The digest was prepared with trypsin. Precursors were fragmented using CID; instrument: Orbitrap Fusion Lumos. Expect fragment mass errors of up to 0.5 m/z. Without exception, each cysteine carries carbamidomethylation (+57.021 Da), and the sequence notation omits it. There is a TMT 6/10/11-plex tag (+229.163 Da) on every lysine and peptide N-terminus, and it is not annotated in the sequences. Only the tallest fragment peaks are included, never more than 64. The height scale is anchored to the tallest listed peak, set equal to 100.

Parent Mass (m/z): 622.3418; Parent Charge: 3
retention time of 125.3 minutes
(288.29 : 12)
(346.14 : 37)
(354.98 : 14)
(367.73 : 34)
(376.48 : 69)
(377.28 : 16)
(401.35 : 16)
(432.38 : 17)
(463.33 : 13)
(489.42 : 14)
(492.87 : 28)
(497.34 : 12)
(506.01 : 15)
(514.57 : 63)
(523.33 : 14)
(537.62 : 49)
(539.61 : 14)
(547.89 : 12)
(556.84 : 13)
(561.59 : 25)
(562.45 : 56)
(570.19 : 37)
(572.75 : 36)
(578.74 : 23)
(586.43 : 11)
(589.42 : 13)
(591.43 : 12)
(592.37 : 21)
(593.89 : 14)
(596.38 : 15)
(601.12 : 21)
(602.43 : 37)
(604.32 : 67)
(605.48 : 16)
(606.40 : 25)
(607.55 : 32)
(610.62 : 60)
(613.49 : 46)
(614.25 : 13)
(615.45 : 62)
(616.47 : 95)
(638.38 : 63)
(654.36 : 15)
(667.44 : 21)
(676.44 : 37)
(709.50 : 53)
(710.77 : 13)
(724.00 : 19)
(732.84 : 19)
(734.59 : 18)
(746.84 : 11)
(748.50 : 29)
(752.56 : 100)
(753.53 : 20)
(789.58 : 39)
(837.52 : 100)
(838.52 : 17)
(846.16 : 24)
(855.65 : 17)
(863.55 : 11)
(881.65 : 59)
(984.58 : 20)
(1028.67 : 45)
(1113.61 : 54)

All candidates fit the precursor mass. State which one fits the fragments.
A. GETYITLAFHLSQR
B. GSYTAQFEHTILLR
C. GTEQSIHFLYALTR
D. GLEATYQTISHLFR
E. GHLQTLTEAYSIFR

Choose B, GSYTAQFEHTILLR.

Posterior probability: 99%
Annotation: y2 (288.29), y3 (401.35), y7-H2O^2+ (432.38), b7^2+ (492.87), y8-H2O^2+ (506.01), y4 (514.57), y5 (615.45), precursor-H2O^3+ (616.47), b4 (638.38), b10-H2O^2+ (667.44), b10^2+ (676.44), b5 (709.50), b11-H2O^2+ (724.00), b11^2+ (732.84), y6-H2O (734.59), y6 (752.56), y6 isotope (753.53), b12^2+ (789.58), b6 (837.52), b6 isotope (838.52), b13^2+ (846.16), y7-H2O (863.55), y7 (881.65), b7 (984.58), y8 (1028.67), b8 (1113.61)